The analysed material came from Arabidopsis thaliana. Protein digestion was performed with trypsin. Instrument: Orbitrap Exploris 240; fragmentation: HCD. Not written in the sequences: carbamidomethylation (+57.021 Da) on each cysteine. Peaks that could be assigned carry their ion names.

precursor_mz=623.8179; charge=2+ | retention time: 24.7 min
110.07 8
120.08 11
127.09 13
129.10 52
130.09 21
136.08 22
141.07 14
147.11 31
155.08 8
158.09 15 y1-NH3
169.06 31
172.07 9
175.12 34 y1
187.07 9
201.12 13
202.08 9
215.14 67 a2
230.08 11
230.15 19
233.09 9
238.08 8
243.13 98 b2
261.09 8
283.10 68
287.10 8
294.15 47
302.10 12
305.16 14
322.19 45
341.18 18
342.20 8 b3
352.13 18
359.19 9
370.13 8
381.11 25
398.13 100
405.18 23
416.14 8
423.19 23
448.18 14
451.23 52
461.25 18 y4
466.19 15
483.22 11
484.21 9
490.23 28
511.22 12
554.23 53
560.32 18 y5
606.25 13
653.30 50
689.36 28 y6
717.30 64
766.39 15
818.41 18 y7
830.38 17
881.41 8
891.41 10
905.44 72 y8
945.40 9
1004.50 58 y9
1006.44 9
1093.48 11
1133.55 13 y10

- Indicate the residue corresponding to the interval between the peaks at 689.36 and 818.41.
  For a gap of 129.05, the match is glutamine (Q) with deamidation, with residue mass 129.04.

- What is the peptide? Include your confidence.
  IEVSQ(deam)EVANTR (confident, 99%)

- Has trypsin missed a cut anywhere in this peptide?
  It has none.